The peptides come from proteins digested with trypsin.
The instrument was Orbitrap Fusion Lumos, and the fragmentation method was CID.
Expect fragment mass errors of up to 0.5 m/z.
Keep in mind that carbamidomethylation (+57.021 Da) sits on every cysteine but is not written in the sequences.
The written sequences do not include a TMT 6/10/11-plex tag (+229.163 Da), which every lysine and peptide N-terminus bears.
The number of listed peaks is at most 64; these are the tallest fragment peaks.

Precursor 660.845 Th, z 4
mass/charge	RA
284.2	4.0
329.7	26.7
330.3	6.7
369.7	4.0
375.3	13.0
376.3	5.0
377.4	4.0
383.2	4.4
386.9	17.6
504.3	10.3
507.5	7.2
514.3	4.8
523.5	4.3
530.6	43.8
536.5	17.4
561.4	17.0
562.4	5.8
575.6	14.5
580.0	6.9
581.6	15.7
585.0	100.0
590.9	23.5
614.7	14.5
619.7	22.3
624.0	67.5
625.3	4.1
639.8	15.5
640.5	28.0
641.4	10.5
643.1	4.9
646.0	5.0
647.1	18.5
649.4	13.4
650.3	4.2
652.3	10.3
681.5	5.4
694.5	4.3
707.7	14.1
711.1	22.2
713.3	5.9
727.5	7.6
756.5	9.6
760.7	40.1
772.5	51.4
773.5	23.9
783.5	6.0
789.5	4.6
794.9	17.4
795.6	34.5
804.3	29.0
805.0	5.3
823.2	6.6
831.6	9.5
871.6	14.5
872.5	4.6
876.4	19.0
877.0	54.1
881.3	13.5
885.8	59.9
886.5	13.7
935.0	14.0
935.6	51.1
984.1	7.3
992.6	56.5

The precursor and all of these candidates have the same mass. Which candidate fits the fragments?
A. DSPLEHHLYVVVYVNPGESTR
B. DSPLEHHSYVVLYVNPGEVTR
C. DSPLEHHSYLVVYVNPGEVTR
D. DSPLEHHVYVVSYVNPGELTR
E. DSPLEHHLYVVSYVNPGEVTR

Candidate E: DSPLEHHLYVVSYVNPGEVTR.

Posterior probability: 0.99
Marked peaks:
- 375.3: y3
- 504.3: y4
- 329.7: y6++
- 772.5: y7
- 871.6: y8
- 935.6: y16++
- 523.5: b7++
- 580.0: b8++
- 711.1: b10++
- 760.7: b11++
- 804.3: b12++
- 536.5: b12+++
- 885.8: b13++
- 590.9: b13+++
- 935.0: b14++
- 794.9: b12-H2O++
- 876.4: b13-H2O++
- 561.4: y5 or y10++
- 624.0: b14+++ or y16+++
- 773.5: y7 13C
- 872.5: y8 13C